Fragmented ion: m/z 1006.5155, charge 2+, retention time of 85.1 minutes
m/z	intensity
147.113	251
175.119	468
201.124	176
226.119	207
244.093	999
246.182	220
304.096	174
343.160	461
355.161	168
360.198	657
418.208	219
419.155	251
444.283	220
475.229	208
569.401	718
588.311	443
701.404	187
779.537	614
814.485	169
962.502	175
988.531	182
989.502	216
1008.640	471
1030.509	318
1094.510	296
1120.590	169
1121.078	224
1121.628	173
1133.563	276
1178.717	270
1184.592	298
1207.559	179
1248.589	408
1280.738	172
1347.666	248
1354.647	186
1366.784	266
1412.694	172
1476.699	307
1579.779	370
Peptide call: DQVC[Propionamide]ESTGNPMPLPLLVK
Match probability: 40%
Next best: something else, probability 60%
Observed mass: 2011.016 Da
Peak annotations:
- 147.113: y1
- 246.182: y2
- 569.401: y5
- 779.537: y7
- 1366.784: y13
- 244.093: b2
- 343.160: b3

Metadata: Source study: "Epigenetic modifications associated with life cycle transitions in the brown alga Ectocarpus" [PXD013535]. Species of origin: Ectocarpus siliculosus. Sample details: strain: Ec32; material: histones from isolated nuclei; extract: acid-extracted histones, SDS-PAGE gel band, protease digest. Peptides were produced with trypsin as the protease. The mass spectrometer used was Q Exactive HF-X, with HCD as the fragmentation method.